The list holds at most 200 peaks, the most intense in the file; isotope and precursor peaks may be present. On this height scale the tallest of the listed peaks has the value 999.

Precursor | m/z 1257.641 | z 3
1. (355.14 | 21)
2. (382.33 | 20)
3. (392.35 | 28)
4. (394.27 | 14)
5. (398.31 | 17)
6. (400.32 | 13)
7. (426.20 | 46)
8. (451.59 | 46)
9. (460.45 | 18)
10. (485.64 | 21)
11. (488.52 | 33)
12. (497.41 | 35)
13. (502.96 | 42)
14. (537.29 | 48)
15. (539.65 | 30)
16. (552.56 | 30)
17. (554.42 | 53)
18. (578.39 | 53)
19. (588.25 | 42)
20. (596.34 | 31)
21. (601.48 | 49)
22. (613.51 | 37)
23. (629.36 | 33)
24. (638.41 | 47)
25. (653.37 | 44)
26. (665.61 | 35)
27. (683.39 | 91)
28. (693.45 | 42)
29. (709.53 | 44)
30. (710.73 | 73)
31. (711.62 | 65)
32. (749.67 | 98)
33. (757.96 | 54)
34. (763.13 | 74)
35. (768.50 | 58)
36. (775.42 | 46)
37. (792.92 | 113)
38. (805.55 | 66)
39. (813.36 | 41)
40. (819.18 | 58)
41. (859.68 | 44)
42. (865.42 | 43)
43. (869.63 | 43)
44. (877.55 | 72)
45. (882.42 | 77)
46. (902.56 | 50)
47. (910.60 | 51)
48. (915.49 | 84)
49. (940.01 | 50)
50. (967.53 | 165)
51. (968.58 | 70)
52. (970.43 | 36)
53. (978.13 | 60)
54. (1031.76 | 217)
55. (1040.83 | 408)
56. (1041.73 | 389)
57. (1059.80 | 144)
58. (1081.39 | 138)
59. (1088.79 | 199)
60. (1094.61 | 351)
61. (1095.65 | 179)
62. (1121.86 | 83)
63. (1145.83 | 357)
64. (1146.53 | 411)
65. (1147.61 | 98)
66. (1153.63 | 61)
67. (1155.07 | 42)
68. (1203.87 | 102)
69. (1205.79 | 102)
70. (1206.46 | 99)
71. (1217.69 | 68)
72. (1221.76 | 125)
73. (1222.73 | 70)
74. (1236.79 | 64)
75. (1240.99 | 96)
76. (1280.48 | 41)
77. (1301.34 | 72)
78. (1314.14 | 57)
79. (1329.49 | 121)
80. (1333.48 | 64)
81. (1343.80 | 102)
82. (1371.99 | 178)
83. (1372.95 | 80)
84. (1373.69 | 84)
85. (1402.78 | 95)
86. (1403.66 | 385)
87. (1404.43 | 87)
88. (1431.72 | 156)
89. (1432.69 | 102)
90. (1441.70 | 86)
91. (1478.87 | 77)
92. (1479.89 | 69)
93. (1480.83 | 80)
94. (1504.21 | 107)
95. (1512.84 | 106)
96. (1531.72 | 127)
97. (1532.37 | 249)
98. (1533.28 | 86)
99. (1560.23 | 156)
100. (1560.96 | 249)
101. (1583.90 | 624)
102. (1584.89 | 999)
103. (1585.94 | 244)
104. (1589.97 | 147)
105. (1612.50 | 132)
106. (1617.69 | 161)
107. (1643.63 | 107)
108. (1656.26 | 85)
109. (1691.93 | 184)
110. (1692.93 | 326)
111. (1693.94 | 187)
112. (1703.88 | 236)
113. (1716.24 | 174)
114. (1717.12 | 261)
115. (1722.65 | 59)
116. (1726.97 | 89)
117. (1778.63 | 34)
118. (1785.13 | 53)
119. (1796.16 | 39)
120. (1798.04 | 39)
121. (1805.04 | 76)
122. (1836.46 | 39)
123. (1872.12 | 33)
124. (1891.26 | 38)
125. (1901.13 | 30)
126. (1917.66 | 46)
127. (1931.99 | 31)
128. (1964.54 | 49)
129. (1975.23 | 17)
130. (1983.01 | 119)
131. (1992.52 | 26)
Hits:
  VPITQNPC(cam)PPLK(cam)EC(cam)PPC(cam)AAPDLLGGPSVFIFPPK (prob. 0.15)
  VPITQNPC(cam)PPLKE(cam)C(cam)PPC(cam)AAPDLLGGPSVFIFPPK (prob. 0.15)
  (cam)-VPITQNPC(cam)PPLKEC(cam)PPC(cam)AAPDLLGGPSVFIFPPK (prob. 0.10)
  none of these (prob. 0.60)
Measured neutral mass: 3769.901 Da
Annotated peaks for the first candidate: 1583.90 is y15; 1040.83 is y20(2+); 1145.83 is y11; 1094.61 is b19(2+); 1031.76 is y9; 1088.79 is y10; 1691.93 is b14; 1371.99 is y13; 1716.24 is b31(2+); 1431.72 is y26(2+); 1560.23 is y28(2+); 1402.78 is b12; 1372.95 is y13+i; 1217.69 is b11; 910.60 is b8; 601.48 is y5; 488.52 is y4

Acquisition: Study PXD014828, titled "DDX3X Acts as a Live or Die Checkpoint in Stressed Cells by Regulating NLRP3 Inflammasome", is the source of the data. The specimen is from Mus musculus. Proteins were digested with trypsin. Data were collected on Q Exactive. MS2 resolution: low (0.5 m/z tolerance).